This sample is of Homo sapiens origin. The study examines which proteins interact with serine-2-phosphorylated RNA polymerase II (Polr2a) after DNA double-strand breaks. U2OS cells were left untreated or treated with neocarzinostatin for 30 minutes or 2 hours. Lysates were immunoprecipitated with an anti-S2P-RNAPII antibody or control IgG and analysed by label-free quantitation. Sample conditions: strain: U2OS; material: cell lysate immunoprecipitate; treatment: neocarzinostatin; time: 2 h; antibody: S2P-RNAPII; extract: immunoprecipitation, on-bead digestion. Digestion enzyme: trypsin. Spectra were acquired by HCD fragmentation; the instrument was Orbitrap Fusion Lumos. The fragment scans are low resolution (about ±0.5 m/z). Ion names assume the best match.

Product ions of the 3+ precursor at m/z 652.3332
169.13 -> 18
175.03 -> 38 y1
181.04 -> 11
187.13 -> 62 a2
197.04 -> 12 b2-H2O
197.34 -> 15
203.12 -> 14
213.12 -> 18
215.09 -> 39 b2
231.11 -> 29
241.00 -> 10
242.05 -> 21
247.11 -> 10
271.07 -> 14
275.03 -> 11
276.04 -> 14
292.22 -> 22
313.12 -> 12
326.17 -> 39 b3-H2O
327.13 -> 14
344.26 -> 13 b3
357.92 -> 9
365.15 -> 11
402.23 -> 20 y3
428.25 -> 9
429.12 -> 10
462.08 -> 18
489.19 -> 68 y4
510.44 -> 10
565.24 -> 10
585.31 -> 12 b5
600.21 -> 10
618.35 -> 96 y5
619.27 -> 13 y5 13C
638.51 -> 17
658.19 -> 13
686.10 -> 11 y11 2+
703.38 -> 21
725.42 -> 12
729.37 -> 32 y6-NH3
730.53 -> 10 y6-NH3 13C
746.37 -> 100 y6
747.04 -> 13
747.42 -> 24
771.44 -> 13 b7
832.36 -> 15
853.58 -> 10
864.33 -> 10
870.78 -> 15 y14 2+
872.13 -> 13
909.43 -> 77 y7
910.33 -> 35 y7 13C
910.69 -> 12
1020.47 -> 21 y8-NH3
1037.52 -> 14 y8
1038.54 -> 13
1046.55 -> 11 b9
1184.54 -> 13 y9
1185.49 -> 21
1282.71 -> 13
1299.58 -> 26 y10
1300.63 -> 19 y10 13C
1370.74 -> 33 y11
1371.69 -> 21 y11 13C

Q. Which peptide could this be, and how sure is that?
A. LTELKADFQYQESNLR (confident, 99%)

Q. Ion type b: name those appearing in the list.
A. b2, b3, b5, b7 and b9.

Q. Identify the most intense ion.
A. For m/z 746.37, the assignment is y6: the last 6 residues (QESNLR), charge 1+.

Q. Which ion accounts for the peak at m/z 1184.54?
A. Peak at m/z 1184.54, assigned y9: the last 9 residues (FQYQESNLR), charge 1+.